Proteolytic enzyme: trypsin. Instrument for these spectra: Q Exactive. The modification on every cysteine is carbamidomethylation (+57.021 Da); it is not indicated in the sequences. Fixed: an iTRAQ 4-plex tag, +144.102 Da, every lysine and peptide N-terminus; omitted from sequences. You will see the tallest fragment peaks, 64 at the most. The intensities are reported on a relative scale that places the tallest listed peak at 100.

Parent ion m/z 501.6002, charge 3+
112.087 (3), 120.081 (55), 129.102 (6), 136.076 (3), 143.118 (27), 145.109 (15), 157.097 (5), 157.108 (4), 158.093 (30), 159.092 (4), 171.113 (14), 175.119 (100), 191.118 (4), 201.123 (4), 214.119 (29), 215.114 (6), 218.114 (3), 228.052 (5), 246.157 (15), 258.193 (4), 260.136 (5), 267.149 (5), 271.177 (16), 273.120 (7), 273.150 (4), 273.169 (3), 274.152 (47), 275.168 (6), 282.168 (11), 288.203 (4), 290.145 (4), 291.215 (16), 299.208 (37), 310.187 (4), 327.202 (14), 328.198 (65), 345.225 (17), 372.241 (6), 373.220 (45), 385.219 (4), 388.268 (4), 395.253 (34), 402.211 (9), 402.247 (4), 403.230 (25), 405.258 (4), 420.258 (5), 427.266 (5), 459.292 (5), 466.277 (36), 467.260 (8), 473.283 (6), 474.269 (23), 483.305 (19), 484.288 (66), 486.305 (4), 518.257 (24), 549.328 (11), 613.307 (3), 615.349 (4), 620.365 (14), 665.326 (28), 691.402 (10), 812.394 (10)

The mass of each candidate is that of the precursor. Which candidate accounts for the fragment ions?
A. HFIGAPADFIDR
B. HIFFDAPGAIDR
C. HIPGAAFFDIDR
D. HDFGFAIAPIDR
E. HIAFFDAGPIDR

Answer: C
Matches (b and y ions) = 5 for A, 6 for B, 12 for C, 4 for D and 5 for E.

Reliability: 0.99
Explained peaks: y1 at 175.119 | imm F at 120.081 | b2 at 395.253 | y1-NH3 at 158.093 | y5 at 665.326 | y3 at 403.230 | y4 at 518.257 | whole tag at 145.109 | b5 at 620.365 | b4 at 549.328 | b1 at 282.168 | y6 at 812.394 | b6 at 691.402 | y2-NH3 at 273.120 | b4(2+) at 275.168 | y3-H2O at 385.219 | y1-H2O at 157.108 | y2 at 290.145 | imm R-NH3 at 112.087